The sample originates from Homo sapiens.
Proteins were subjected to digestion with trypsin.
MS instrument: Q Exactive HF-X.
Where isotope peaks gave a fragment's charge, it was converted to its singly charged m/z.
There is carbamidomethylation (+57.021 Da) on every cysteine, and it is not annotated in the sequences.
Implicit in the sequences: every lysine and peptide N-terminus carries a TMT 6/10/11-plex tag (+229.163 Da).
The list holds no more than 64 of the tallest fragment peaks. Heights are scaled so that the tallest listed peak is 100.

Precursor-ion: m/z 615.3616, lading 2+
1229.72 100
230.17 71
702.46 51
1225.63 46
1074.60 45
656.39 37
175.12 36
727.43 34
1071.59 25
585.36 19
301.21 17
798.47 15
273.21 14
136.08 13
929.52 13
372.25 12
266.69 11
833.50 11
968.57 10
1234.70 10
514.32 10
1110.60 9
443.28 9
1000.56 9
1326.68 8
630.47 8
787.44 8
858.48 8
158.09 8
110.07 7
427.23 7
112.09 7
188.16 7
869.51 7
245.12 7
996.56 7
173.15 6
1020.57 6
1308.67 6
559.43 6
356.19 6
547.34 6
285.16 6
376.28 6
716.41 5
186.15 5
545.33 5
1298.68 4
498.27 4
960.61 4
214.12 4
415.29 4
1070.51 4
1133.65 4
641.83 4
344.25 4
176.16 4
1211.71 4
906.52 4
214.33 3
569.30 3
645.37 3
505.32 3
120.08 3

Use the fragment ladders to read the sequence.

With m/z 615.3616 and charge 2+, the precursor has a neutral mass of 1228.709 Da.

From the C-terminus, the y series, with water plus one proton (19.018) as its origin:
y1 175.12: +156.10 = R
y ion 645.37: +470.25 = a stretch of undetermined residues
y ion 716.41: +71.04 = A
y ion 787.44: +71.03 = A
y ion 858.48: +71.04 = A
y ion 929.52: +71.04 = A
Last y -> MH+ (whole peptide): 300.20 = A with the terminal +229.16

In the b series, reading runs from the N-terminus and begins at a proton (1.007):
b1 301.21: +300.20 = A with the terminal +229.16
b2 372.25: +71.04 = A
b3 443.28: +71.03 = A
b4 514.32: +71.04 = A
b5 585.36: +71.04 = A
b6 656.39: +71.03 = A
b7 727.43: +71.04 = A
b8 798.47: +71.04 = A
b9 869.51: +71.04 = A
b10 968.57: +99.06 = V
Remaining mass between the last b ion and MH+ - H2O: 243.14 = tentatively R + S, order unknown

Joining the ladders at b 968.57 and y 175.12: 87.03 = S

The spectrum is assigned to AAAAAAAAAVSR, calculated mass 1228.709 Da.

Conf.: almost certain
Explained peaks:
1229.72: prec
230.17: intact tag
656.39: b6
175.12: y1
727.43: b7
585.36: b5
301.21: b1
798.47: b8
273.21: a1
929.52: y11
372.25: b2
968.57: b10
514.32: b4
443.28: b3
787.44: y9
858.48: y10
158.09: y1-NH3
112.09: R-NH3 immonium
869.51: b9
245.12: y2-NH3
285.16: int AAAA
716.41: y8
214.12: int AAA
415.29: a3
344.25: a2
645.37: y7